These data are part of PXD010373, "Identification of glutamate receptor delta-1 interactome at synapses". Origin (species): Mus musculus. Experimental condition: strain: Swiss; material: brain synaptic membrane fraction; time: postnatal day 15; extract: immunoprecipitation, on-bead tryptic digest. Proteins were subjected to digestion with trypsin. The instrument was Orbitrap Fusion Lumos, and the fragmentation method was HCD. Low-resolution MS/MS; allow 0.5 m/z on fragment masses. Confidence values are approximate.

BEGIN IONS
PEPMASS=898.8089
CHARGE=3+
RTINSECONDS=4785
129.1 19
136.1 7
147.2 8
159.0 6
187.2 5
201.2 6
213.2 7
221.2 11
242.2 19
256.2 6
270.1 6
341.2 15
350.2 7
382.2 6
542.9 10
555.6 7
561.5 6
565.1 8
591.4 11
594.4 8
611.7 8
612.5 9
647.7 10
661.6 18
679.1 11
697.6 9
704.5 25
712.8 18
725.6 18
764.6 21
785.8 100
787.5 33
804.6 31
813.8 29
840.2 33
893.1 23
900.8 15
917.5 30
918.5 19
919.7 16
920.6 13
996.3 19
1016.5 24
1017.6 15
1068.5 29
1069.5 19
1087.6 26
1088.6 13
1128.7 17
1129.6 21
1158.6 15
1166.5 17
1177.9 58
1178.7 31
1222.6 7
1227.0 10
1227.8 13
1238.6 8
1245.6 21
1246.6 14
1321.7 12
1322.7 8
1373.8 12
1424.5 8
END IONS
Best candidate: LKEKLEDPDPGVQSAAVNVICELAR (prob. 0.99)
PTMs: none; Chemical formula: C116H196N32O39S; Theoretical neutral mass: 2693.4058 Da; Bonds covered: 12 of 24; Protein's organism: Mus musculus; Measured neutral mass: 2693.405 Da
Marked peaks:
591.4,y5
704.5,y6
917.5,y8
1016.5,y9
1087.6,y10
1158.6,y11
1245.6,y12
1373.8,y13
813.8,y16++
1227.0,y23++
242.2,b2
612.5,b5
1068.5,b9
1222.6,b11
611.7,b11++
1321.7,b12
661.6,b12++
725.6,b13++
804.6,b15++
840.2,b16++
996.3,b19++
341.2,y3-H2O
594.4,b5-H2O
893.1,parent-H2O+++
918.5,y8 iso1
1017.6,y9 iso1
1069.5,b9 iso1
1088.6,y10 iso1
1246.6,y12 iso1
1322.7,b12 iso1